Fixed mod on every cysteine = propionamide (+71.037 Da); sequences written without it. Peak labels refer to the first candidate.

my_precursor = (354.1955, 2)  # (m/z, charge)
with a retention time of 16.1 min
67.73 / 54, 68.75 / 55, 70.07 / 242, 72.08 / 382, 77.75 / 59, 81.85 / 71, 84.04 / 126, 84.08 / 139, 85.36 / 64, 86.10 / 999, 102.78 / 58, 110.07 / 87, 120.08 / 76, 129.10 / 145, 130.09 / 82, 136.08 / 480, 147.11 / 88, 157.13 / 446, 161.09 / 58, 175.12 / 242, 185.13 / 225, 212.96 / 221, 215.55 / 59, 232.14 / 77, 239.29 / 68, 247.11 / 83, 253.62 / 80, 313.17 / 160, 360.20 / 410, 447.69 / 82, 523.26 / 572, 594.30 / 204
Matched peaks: 175.12 y1, 232.14 y2, 360.20 y4, 523.26 y5, 594.30 y6, 185.13 b2, 253.62 y5-NH3^2, 157.13 a2, 86.10 immonium L/I, 136.08 immonium Y
Candidate sequences:
1. LAYGAGR [99%]
Monoisotopic mass: 706.3762 Da | Precursor mass error: +0.3 ppm | Cleavages seen: 5 of 6 | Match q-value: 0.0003 | Residues whose order the peaks leave open: G4-A5

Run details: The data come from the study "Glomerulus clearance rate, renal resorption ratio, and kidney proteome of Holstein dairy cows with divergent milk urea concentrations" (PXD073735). Sample origin: Bos taurus. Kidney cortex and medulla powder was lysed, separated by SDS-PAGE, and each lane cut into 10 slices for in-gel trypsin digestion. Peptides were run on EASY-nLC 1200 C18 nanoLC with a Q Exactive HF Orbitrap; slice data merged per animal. Sample details: strain: German Holstein; material: kidney cortex and medulla; medium: total mixed ration, 15% crude protein. Cleavage enzyme: trypsin. Instrument for these spectra: Q Exactive HF.